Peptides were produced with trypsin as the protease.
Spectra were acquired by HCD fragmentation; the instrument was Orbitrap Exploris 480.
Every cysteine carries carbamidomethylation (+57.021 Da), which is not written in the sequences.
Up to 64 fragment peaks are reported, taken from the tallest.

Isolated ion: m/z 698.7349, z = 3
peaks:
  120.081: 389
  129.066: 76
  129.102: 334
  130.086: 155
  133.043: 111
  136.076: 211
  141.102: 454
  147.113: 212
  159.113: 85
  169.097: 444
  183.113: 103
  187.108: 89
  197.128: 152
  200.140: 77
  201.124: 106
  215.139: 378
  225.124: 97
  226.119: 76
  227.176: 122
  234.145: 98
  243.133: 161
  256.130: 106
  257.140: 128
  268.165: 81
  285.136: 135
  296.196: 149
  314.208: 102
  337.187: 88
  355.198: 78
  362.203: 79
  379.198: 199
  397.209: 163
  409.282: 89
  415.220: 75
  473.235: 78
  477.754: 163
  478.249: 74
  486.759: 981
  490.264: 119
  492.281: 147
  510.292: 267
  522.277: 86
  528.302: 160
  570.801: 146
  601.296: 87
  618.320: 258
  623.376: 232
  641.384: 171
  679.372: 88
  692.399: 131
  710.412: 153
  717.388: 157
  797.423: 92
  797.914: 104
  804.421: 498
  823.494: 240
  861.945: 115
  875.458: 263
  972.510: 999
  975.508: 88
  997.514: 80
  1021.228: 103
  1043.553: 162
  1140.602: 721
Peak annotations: y1 +K = 147.11, y2 +S = 234.15, y3 +Q = 362.20, y4 +Q = 490.26, y5 +Q = 618.32, y6 +V = 717.39, y7 +S = 804.42, y8 +A = 875.46, y9 +P = 972.51, y9^2 = 486.76, y10 +A = 1043.55, y10^2 = 522.28, y11 +P = 1140.60, y11^2 = 570.80, b2 +EL = 243.13, b4 +AT = 415.22, b5 +L = 528.30, b6 +L = 641.38, y1-H2O = 129.10, y1-NH3 = 130.09, y4-NH3 = 473.24, y5-NH3 = 601.30, y9-H2O^2 = 477.75, y9-NH3^2 = 478.25, b2-H2O = 225.12, b4-H2O = 397.21, b5-H2O = 510.29, b6-H2O = 623.38, b8-H2O = 823.49, a2 = 215.14, PA-CO internal = 141.10, SV-CO internal = 159.11, PA internal = 169.10, LS-H2O internal = 183.11, SV internal = 187.11, LS internal = 201.12, LL internal = 227.18, PAS internal = 256.13, LLS-H2O internal = 296.20, LLS internal = 314.21, PAPA internal = 337.19, PASV internal = 355.20
Assignment: ELATLLLSLPAPASVQQQSK
Assignment confidence: near certain
Modified residues: none | Elemental formula: C93H160N24O30 | Calculated mass: 2093.1732 Da | Precursor mass error: +4.6 ppm | Bonds covered: 15 of 19 | Measured neutral mass: 2093.183 Da | Specificity: one end was not made by the enzyme | Order taken from the database: E1-L2, A3-T4, L7-L9